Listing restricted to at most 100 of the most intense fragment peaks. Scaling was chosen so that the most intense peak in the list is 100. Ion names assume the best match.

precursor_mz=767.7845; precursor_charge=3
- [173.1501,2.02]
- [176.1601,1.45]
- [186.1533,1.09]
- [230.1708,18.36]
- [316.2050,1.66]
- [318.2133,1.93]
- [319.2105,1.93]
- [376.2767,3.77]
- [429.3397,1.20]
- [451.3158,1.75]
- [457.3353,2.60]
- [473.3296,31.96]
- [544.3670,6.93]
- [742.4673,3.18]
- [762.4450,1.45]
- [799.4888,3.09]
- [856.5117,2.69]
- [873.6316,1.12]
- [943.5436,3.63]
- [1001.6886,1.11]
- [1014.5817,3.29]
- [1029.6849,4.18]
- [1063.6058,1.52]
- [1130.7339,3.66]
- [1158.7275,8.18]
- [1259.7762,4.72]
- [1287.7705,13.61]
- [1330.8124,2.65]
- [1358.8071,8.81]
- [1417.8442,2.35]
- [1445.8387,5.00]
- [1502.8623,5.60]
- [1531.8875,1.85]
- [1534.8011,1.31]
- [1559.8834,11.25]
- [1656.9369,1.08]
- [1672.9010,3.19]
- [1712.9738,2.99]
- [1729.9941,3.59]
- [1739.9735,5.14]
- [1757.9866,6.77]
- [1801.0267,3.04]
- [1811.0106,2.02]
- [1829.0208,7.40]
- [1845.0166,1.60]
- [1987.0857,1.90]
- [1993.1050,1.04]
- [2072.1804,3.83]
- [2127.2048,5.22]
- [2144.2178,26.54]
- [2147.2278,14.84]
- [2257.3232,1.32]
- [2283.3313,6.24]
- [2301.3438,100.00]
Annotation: precursor (2301.3438), y2 (473.3296), whole tag (230.1708), b7 (1287.7705), b11 (1559.8834), b8 (1358.8071), b6 (1158.7275), b14 (1829.0208), b3 (544.3670), b13 (1757.9866), b10 (1502.8623), b13-H2O (1739.9735), b9 (1445.8387), a7 (1259.7762), b5 (1029.6849), y1 (376.2767), a6 (1130.7339), y8 (943.5436), a13 (1729.9941), y9 (1014.5817), y5 (742.4673), y6 (799.4888), a14 (1801.0267), y7 (856.5117), a8 (1330.8124), b2 (457.3353), a9 (1417.8442), b14-H2O (1811.0106), a11 (1531.8875), b4^2 (451.3158), y14 (1845.0166), a2 (429.3397), a5 (1001.6886), b12 (1656.9369)
Putative peptide: K(tmt)VSK(tmt)QEEASGGPTAPK(tmt)
Conf.: 98%
Calculated mass: 2300.3308 Da
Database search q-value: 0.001
Protein: Vasodilator-stimulated phosphoprotein (VASP, P50552)
Protein positions: 237-252
Protein's organism: Homo sapiens

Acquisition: Material from Homo sapiens was analysed. Conditions of this sample: strain: iPSC line with NKX2-1 GFP and SFTPC tdTomato reporters; material: iPSC-derived alveolar epithelial type 2 cells; genotype: doxycycline-inducible KRAS G12D in AAVS1; extract: whole proteome; tmt mix: doxycycline vs vehicle. The proteins had been digested by trypsin. Tandem mass spectra were obtained on Q Exactive HF-X. Multiply charged fragments may be listed at their singly charged m/z, since the data were charge-deconvoluted.